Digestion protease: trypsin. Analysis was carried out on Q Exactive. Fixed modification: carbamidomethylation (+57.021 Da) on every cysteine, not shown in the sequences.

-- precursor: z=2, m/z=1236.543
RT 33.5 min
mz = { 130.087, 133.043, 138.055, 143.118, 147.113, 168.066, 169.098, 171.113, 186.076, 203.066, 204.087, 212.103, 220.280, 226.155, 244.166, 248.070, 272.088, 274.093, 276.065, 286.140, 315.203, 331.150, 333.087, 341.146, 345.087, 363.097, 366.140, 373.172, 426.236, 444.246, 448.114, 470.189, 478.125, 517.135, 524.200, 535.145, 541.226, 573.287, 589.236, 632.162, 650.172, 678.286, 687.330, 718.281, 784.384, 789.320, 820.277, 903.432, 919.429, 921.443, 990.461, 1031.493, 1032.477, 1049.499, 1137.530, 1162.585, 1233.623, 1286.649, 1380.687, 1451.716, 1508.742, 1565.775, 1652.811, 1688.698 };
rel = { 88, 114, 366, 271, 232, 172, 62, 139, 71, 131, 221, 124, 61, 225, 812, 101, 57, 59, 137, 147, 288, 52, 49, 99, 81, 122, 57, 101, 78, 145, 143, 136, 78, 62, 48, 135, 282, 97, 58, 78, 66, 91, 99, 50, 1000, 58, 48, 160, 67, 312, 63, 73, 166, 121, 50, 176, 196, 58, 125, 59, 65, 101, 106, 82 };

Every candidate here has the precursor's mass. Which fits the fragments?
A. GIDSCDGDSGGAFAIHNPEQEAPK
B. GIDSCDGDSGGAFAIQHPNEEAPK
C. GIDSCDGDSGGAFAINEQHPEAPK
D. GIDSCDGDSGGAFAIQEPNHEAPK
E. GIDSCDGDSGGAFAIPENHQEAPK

Candidate B: GIDSCDGDSGGAFAIQHPNEEAPK. A count of matched b and y ions gives 16 for A, 21 for B, 16 for C, 17 for D and 16 for E.

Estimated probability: 99%
Identified fragments: 130.087 [y(1)-NH3]; 133.043 [immonium C(cam)]; 143.118 [a(2)]; 147.113 [y(1)]; 169.098 [int. AP]; 171.113 [b(2)]; 203.066 [int. DS]; 212.103 [int. PN]; 226.155 [y(2)-H2O]; 244.166 [y(2)]; 248.070 [int. SC]; 276.065 [int. CD]; 286.140 [b(3)]; 315.203 [y(3)]; 333.087 [int. CDG]; 341.146 [int. PNE]; 345.087 [int. DSC-H2O]; 363.097 [int. DSC]; 373.172 [b(4)]; 426.236 [y(4)-H2O]; 444.246 [y(4)]; 448.114 [int. CDGD]; 470.189 [int. PNEE]; 478.125 [int. DSCD]; 541.226 [int. PNEEA]; 573.287 [y(5)]; 687.330 [y(6)]; 784.384 [y(7)]; 820.277 [b(8)]; 903.432 [y(8)-H2O]; 921.443 [y(8)]; 1031.493 [y(9)-H2O]; 1032.477 [y(9)-NH3]; 1049.499 [y(9)]; 1162.585 [y(10)]; 1233.623 [y(11)]; 1380.687 [y(12)]; 1451.716 [y(13)]; 1508.742 [y(14)]; 1565.775 [y(15)]; 1652.811 [y(16)]; 1688.698 [b(17)]